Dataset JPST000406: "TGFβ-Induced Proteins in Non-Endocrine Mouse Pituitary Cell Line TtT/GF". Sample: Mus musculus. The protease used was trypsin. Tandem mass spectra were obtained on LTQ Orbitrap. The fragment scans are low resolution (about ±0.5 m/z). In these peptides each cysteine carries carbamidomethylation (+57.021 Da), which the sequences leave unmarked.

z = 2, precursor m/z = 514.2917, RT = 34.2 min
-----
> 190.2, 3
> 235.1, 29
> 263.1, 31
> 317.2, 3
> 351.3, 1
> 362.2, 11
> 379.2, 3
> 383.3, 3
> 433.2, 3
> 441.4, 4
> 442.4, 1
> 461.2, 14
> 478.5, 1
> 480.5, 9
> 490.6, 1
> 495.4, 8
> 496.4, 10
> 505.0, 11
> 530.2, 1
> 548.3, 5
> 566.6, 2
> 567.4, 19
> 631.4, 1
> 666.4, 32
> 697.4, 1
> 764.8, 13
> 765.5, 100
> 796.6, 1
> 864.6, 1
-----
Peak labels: 765.5 (y7), 666.4 (y6), 263.1 (b2), 235.1 (a2), 567.4 (y5), 461.2 (b4), 362.2 (b3), 505.0 (precursor-18(2+)), 480.5 (y4), 548.3 (b5), 383.3 (y7(2+)), 379.2 (y3), 631.4 (b6-18)
Proposed peptide: YVVVSTPEK(+6) 99%
PTMs: a heavy SILAC label on K9; Calculated monoisotopic mass: 1026.5693 Da; Precursor mass error: -0.4 ppm; Intensity explained: 83%; Bonds covered: 5 of 8; Source protein: Basigin (Bsg, P18572); Residues: 278-286; Protein's organism: Mus musculus; Neutral mass: 1026.569 Da